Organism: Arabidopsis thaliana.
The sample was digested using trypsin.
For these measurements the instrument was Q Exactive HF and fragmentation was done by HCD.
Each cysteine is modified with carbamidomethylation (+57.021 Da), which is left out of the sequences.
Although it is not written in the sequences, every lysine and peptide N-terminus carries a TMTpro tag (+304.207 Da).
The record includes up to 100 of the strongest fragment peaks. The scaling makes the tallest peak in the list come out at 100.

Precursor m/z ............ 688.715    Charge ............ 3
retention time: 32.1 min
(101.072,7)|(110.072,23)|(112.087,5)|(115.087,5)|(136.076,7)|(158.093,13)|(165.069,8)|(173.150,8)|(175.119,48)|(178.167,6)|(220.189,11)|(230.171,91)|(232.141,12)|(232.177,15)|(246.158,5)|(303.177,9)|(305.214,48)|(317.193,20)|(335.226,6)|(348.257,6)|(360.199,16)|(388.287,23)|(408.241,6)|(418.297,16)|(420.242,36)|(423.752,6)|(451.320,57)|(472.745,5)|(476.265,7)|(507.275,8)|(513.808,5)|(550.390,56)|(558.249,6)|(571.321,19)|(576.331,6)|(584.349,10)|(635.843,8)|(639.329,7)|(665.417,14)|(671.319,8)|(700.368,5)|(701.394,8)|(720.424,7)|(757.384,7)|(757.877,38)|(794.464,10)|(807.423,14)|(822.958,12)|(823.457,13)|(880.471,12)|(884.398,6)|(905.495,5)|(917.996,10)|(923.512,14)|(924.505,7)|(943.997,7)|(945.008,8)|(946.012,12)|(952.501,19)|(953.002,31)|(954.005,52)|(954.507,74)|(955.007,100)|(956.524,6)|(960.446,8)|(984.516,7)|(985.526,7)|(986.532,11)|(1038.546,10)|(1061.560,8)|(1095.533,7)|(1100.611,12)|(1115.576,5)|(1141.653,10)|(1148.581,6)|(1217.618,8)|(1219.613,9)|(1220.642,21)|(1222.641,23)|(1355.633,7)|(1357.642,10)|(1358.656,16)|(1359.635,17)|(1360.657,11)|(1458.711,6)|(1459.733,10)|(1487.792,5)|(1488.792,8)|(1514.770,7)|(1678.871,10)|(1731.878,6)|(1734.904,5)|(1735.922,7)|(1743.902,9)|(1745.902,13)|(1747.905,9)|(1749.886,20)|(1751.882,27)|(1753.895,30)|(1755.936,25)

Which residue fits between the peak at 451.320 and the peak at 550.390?
The gap amounts to 99.070; the matching residue is valine (V) at residue mass 99.068.

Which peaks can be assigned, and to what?
451.320 y1, 550.390 y2, 665.417 y3, 794.464 y4, 923.512 y5, 1038.546 y6, 822.958 y9²⁺, 420.242 b1, 507.275 b2, 513.808 b4²⁺, 1141.653 b5, 571.321 b5²⁺, 635.843 b6²⁺, 700.368 b7²⁺, 1514.770 b8, 757.877 b8²⁺, 807.423 b9²⁺, 905.495 y5-H2O, 305.214 intact tag, 823.457 y9²⁺ M+1

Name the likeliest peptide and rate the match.
DSSKDEEDVK 0.99

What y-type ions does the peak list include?
y1, y2, y3, y4, y5, y6 and y9.

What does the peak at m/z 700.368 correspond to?
m/z 700.368 is b7²⁺: the first 7 residues (DSSKDEE), charge 2+.